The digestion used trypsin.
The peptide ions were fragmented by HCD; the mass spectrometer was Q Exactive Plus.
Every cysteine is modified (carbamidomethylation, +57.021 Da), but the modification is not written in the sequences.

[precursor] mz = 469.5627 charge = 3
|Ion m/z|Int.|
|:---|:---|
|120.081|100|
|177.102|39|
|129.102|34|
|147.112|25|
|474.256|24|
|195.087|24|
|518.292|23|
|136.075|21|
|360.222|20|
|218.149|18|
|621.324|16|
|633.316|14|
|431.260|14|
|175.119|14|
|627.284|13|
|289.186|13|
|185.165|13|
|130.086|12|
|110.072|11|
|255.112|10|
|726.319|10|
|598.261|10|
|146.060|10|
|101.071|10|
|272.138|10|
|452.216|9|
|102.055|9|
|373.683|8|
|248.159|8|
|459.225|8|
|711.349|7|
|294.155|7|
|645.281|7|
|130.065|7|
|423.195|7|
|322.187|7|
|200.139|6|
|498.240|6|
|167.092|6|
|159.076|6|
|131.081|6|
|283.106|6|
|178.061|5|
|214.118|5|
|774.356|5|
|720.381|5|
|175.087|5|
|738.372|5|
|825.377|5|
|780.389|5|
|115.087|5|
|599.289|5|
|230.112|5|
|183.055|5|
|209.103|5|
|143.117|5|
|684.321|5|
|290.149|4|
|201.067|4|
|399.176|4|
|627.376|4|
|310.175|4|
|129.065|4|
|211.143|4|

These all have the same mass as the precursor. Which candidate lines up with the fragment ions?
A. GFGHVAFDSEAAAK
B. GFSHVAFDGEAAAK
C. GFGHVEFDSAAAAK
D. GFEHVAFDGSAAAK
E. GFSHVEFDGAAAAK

C. Per candidate, the matched b and y ions number 6 for A, 6 for B, 12 for C, 4 for D and 5 for E.

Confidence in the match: very high, 99%
Annotation: 147.112 [y1+]; 218.149 [y2+]; 289.186 [y3+]; 360.222 [y4+]; 431.260 [y5+]; 518.292 [y6+]; 633.316 [y7+]; 780.389 [y8+]; 399.176 [b4+]; 498.240 [b5+]; 627.284 [b6+]; 774.356 [b7+]; 129.102 [y1-H2O+]; 130.086 [y1-NH3+]; 200.139 [y2-H2O+]; 177.102 [a2+]; 599.289 [a6+]; 131.081 [SA-CO internal]; 159.076 [SA internal]; 167.092 [GH-CO internal]; 195.087 [GH internal]; 214.118 [AAA internal]; 230.112 [SAA internal]; 294.155 [GHV internal]; 423.195 [GHVE internal]; 102.055 [imm. E]; 110.072 [imm. H]; 120.081 [imm. F]